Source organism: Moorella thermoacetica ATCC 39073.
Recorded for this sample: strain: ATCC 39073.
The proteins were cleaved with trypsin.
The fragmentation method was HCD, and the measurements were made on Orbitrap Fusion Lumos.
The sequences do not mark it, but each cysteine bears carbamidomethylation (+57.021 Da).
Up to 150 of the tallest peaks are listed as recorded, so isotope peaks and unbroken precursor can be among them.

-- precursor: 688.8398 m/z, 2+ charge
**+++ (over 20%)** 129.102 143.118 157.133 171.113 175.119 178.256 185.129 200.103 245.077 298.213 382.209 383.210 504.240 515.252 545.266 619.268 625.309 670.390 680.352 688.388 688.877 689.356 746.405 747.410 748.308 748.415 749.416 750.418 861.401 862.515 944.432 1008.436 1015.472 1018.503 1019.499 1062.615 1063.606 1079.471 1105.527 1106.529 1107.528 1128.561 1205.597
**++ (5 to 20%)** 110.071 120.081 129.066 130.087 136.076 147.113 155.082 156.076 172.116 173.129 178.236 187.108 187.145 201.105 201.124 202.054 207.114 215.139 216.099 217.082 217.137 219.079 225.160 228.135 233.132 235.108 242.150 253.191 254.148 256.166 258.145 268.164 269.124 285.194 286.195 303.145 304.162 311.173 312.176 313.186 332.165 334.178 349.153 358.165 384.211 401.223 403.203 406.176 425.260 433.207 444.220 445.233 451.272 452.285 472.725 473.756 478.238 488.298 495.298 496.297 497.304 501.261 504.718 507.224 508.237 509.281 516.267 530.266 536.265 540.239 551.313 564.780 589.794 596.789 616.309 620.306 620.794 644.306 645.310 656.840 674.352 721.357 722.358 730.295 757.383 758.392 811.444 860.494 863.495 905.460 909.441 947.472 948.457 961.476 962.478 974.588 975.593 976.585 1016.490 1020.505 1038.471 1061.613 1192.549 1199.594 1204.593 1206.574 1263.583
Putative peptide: IALAM[+15.9949]IEDAEER
Assignment confidence: almost certain, 99%
Molecular formula: C57H97N15O22S
Monoisotopic mass: 1375.6653 Da
Share of listed intensity explained: 27%
Backbone bonds with an ion: 11 of 11
Observed mass: 1375.665 Da
Peaks accounted for:
y7	861.401
b2	185.129
y9-CH4SO	1015.472
y9	1079.471
y6	748.308
y1	175.119
y8-CH4SO	944.432
y8	1008.436
a2	157.133
y4	504.240
y5	619.268
b3	298.213
y10-CH4SO	1128.561
y2	304.162
y9-CH4SO++	508.237
y10	1192.549
internal-LAM[+15.9949]	332.165
p-CH4SO++	656.840
y8++	504.718
y10-CH4SO++	564.780
y11-CH4SO	1199.594
internal-ALAM[+15.9949]	403.203
y11	1263.583
y10++	596.789
y6-H2O	730.295
internal-ALA	256.166
y9++	540.239
b5-CH4SO	452.285
y3	433.207
Another precursor seems to contribute: VAVSGGFLEAGPDR [z=2] - b2 171.113, y4 444.220, y7 757.383, y9 961.476, y10 1018.503, y11 1105.527, y12 1204.593